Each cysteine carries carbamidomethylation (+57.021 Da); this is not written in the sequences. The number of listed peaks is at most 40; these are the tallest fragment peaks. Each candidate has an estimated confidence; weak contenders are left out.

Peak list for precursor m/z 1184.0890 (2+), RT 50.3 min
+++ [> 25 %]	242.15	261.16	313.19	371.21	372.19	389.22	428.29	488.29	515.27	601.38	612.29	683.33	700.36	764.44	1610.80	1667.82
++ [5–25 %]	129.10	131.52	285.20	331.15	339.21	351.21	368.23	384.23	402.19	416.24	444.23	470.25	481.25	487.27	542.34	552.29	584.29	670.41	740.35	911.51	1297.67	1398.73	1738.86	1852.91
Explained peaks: 488.29 (y(4)), 1667.82 (y(15)), 389.22 (y(3)), 261.16 (y(2)), 601.38 (y(5)), 313.19 (b(4)), 1610.80 (y(14)), 764.44 (y(6)), 242.15 (b(3)), 700.36 (b(8)), 683.33 (b(8)-NH3), 372.19 (y(3)-NH3), 612.29 (b(7)-NH3), 371.21 (y(3)-H2O), 515.27 (b(6)), 444.23 (b(5)), 911.51 (y(7)), 1738.86 (y(16)), 552.29 (int(QFYI)), 740.35 (b(9)-NH3), 1297.67 (y(11)), 1852.91 (y(17)), 1398.73 (y(12)), 129.10 (y(1)-H2O), 487.27 (a(6)), 416.24 (a(5)), 285.20 (a(4))
Assignment: GALAMANAGPDTNGSQFYIVQNK (0.99)
Formula: C102H159N29O34S
Calculated monoisotopic mass: 2366.1325 Da
Measured neutral mass: 2366.163 Da

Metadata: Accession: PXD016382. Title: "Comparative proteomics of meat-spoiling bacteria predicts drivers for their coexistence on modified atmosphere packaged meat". Sample details: material: bacterial cells; medium: meat simulation medium; time: exponential growth phase. enzyme=trypsin. The peptide ions were fragmented by HCD; the mass spectrometer was Q Exactive HF-X.